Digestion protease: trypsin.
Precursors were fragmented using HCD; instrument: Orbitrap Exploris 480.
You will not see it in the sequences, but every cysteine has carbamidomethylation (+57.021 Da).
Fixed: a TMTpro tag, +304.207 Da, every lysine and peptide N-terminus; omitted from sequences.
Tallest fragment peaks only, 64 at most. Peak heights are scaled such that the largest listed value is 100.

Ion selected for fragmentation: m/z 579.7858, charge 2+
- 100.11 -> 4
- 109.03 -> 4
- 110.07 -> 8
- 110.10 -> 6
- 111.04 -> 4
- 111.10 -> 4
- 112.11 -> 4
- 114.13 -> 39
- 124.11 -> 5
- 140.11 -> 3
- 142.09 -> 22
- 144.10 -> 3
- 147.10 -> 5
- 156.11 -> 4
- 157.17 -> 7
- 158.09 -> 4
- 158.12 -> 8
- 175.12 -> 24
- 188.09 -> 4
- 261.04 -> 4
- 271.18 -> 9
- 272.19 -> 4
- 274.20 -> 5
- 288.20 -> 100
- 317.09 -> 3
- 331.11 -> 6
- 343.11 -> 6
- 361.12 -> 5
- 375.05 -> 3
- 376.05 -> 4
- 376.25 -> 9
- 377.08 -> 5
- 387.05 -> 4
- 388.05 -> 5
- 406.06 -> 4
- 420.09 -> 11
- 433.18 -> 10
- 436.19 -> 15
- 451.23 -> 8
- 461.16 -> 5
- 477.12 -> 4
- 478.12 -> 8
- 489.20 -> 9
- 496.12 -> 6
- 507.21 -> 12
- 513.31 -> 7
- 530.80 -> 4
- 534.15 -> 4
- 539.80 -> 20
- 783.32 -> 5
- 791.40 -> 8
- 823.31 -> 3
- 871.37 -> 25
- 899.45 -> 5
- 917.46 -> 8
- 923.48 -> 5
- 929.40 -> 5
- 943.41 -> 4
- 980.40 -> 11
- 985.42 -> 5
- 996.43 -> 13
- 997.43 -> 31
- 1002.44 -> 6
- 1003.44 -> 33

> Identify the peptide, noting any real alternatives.
ACS[Phospho]PALR
Assignment confidence: 0.95

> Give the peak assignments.
y1-NH3 (158.09), y1 (175.12), y2-NH3 (271.18), y2 (288.20), b1 (376.25), CS[Phospho]PA internal (496.12), parent-H3PO4^2+ (530.80), y6 (783.32), b5 (871.37)

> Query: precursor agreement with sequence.
Theoretical m/z 579.7867; mass error -1.6 ppm.